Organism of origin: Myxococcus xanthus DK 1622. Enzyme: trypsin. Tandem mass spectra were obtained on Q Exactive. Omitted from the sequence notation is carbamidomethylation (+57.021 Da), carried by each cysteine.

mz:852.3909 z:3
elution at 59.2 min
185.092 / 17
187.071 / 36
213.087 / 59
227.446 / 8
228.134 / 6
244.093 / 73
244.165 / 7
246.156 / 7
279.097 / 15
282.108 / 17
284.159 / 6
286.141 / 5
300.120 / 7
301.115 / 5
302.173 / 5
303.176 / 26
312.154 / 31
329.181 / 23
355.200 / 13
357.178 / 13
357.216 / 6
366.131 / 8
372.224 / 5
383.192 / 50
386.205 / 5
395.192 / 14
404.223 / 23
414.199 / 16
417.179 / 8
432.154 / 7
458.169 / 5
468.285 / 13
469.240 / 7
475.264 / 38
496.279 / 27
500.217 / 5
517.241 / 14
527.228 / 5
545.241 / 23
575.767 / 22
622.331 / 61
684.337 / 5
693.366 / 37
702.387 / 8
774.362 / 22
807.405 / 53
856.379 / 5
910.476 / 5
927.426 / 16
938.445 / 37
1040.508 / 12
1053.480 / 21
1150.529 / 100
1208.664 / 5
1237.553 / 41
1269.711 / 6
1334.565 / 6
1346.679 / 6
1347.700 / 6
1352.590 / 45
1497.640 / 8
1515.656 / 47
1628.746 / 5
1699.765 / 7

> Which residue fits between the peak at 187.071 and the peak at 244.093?
The two peaks differ by 57.022; this matches glycine (G), residue mass 57.021.

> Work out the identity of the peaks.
[(185.092, "int SP"), (187.071, "b2"), (213.087, "int PD"), (228.134, "int GIG"), (244.093, "b3"), (246.156, "y2"), (279.097, "int YD"), (282.108, "int DSP-H2O"), (286.141, "int DVA"), (300.120, "int DSP"), (303.176, "y3"), (312.154, "int PDV"), (329.181, "a4"), (357.178, "b4"), (366.131, "int YDS"), (383.192, "int PDVA"), (386.205, "a5"), (404.223, "y4"), (414.199, "b5"), (432.154, "int DMNA"), (458.169, "int PDMN"), (475.264, "y5"), (496.279, "int PDVAI"), (517.241, "a6"), (527.228, "b6-H2O"), (545.241, "b6"), (575.767, "y11^2"), (622.331, "y6"), (693.366, "y7"), (807.405, "y8"), (856.379, "b9"), (927.426, "b10"), (938.445, "y9"), (1040.508, "b11"), (1053.480, "y10"), (1150.529, "y11"), (1237.553, "y12"), (1334.565, "y13-H2O"), (1352.590, "y13"), (1497.640, "y14-H2O"), (1515.656, "y14"), (1628.746, "y15"), (1699.765, "y16")]

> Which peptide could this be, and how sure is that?
1. DAGIGMPDVAIYDSPDMNAFATGAR | 0.99

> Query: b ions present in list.
b2, b3, b4, b5, b6, b9, b10 and b11.